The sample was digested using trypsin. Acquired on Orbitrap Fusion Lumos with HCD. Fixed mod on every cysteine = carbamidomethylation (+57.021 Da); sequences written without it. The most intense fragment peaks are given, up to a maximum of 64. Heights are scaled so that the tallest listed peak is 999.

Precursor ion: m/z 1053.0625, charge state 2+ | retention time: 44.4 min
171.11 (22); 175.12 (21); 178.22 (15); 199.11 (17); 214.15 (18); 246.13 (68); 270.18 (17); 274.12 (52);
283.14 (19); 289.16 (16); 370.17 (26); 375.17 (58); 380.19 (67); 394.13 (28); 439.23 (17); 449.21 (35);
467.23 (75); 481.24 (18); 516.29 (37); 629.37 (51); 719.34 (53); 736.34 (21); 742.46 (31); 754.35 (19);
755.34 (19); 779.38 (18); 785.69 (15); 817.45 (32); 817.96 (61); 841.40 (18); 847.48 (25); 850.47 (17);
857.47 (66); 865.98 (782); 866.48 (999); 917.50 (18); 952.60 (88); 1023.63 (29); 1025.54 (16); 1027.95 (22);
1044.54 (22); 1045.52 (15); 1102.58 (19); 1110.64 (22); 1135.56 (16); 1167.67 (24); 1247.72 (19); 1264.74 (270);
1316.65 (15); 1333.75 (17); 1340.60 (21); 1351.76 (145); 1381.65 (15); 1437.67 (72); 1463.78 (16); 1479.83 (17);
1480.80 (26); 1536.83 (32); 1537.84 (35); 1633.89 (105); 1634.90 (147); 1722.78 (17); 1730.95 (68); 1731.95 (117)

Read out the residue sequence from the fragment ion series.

Precursor record: m/z 1053.0625 | charge 2+ | neutral mass 2104.110 Da.

Reading the y ions from the C-terminus, with water plus a proton (19.018) as the start:
y1 175.12: +156.10 = R
y2 289.16: +114.04 = N
y4 516.29: +227.13 = a mass that would fit A + R, or L/I + N, or Q + V
y5 629.37: +113.08 = L/I
y6 742.46: +113.09 = L/I
y8 952.60: +210.14 = a mass that would fit L/I + P
y9 1023.63: +71.03 = A
y11 1167.67: +144.04 = a mass that would fit G + S
y12 1264.74: +97.07 = P
y13 1351.76: +87.02 = S
y14 1479.83: +128.07 = Q
y15 1536.83: +57.00 = G
y16 1633.89: +97.06 = P
y17 1730.95: +97.06 = P
MH+ - last y ion: 374.17 = a gap, not read here

b ions: N-terminus first, starting mass one proton (1.007):
b2 274.12: +273.11 = a mass that would fit C(+57.02) + L/I, or S + W
b3 375.17: +101.05 = T
b ion 754.35: +379.18 = a gap, not read here

From these steps alone: [gap 273.11]TPPGQSP[gap 144.04]A[gap 210.14]LL[gap 227.13]NR. Each L may be isoleucine.

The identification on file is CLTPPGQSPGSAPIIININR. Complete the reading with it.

The gap of 273.11 is C(+57.02)L, calculated 273.115.
The gap of 144.04 is GS, calculated 144.053.
The gap of 210.14 is PI, calculated 210.137.
The gap of 227.13 is NI, calculated 227.127.
Whole peptide: calculated 2104.110 Da, measured 2104.110.

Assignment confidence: 0.99
Peak annotations:
ion	m/z
y17(2+) M+1	866.48
y17(2+)	865.98
y12	1264.74
y16 M+1	1634.90
y13	1351.76
y17 M+1	1731.95
y16	1633.89
y8	952.60
internal PPGQS	467.23
y17	1730.95
a2	246.13
internal PPGQ	380.19
y17-NH3(2+)	857.47
y16(2+) M+1	817.96
b3	375.17
b2	274.12
y5	629.37
y4	516.29
y15 M+1	1537.84
y15	1536.83
y16(2+)	817.45
y6	742.46
y9	1023.63
internal PGQS	370.17
y11	1167.67
internal TP-CO	171.11
p-NH3(2+)	1044.54
b7-H2O	736.34
y1	175.12
b7	754.35
internal PGQ	283.14
y12-NH3	1247.72
internal TP	199.11
y14	1479.83
y13-H2O	1333.75
y2	289.16